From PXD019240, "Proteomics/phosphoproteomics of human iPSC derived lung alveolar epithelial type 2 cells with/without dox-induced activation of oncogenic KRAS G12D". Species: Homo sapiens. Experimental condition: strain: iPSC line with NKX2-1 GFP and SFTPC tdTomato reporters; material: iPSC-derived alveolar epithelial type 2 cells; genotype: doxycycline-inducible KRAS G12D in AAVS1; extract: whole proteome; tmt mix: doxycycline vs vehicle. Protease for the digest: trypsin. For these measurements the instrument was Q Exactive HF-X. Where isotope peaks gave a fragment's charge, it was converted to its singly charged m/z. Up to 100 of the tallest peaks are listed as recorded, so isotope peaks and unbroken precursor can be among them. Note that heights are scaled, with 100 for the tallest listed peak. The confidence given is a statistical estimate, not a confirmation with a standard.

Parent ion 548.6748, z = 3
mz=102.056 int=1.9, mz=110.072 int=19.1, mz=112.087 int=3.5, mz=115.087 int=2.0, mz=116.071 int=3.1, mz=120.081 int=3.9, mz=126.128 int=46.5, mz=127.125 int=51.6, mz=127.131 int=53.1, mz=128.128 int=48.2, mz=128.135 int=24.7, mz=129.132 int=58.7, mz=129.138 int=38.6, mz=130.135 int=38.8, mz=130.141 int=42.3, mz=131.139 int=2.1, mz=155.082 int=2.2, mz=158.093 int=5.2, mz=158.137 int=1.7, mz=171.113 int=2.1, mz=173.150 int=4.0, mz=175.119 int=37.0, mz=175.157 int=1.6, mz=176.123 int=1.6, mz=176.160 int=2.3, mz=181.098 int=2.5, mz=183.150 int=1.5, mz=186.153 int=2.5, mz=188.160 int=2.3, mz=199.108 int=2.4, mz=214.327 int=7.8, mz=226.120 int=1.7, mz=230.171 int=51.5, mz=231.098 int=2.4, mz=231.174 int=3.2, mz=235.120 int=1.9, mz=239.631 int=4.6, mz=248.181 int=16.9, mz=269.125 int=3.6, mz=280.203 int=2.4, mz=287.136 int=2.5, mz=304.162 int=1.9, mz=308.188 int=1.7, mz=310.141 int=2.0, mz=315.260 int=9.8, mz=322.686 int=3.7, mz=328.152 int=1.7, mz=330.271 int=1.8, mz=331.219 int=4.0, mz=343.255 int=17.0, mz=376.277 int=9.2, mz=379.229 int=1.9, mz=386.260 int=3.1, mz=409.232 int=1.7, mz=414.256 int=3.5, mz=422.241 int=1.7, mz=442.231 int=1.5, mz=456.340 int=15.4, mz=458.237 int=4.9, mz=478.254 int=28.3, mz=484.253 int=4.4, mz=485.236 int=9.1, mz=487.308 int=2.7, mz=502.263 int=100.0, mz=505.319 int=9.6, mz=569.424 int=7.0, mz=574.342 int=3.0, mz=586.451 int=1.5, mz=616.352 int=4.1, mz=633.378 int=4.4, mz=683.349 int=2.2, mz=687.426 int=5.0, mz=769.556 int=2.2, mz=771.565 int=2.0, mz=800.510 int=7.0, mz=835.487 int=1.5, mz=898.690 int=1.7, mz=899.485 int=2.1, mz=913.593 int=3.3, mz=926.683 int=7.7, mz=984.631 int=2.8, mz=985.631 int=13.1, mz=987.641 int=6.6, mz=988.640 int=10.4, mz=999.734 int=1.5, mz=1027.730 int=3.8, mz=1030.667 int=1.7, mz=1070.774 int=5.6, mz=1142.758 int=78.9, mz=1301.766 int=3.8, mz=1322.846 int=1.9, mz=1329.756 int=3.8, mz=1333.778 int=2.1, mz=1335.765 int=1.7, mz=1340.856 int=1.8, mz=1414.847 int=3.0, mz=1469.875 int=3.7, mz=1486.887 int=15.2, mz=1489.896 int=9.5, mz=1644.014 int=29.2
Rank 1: [TMT6plex]-LLLK[TMT6plex]TDPTER
Chance of being right: 0.99
Alternatives: none found
Modified residues: a TMT 6/10/11-plex tag on the N-terminus and a TMT 6/10/11-plex tag on K4; Molecular formula: C68[13C]8H132N16[15N]2O21; Precursor error: +0.1 ppm; Share of listed intensity explained: 75%; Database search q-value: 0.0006; Protein match: MAP kinase-activated protein kinase 3 (MAPKAPK3, Q16644); Residues: 283-292; Residues the ladder does not order: P7-T8
Peak labels:
m/z 102.056: E immonium
m/z 112.087: R-NH3 immonium
m/z 126.128: reporter
m/z 127.125: reporter
m/z 127.131: reporter
m/z 128.128: reporter
m/z 128.135: reporter
m/z 129.132: reporter
m/z 129.138: reporter
m/z 130.135: reporter
m/z 130.141: reporter
m/z 131.139: reporter
m/z 158.093: y1-NH3
m/z 171.113: int(PT-CO)
m/z 175.119: y1
m/z 176.123: y1 isotope
m/z 181.098: int(PT-H2O)
m/z 199.108: int(PT)
m/z 230.171: whole tag
m/z 231.098: int(TE)
m/z 231.174: whole tag isotope
m/z 287.136: y2-NH3
m/z 304.162: y2
m/z 310.141: int(PTE-H2O)
m/z 315.260: a1
m/z 328.152: int(PTE)
m/z 343.255: b1
m/z 456.340: b2
m/z 484.253: y4-H2O
m/z 485.236: y4-NH3
m/z 502.263: y4
m/z 569.424: b3
m/z 574.342: int(K[TMT6plex]TD)
m/z 687.426: int(LK[TMT6plex]TD)
m/z 898.690: a4
m/z 926.683: b4
m/z 999.734: a5
m/z 1027.730: b5
m/z 1142.758: b6
m/z 1301.766: y9
m/z 1322.846: b8-H2O
m/z 1340.856: b8
m/z 1644.014: parent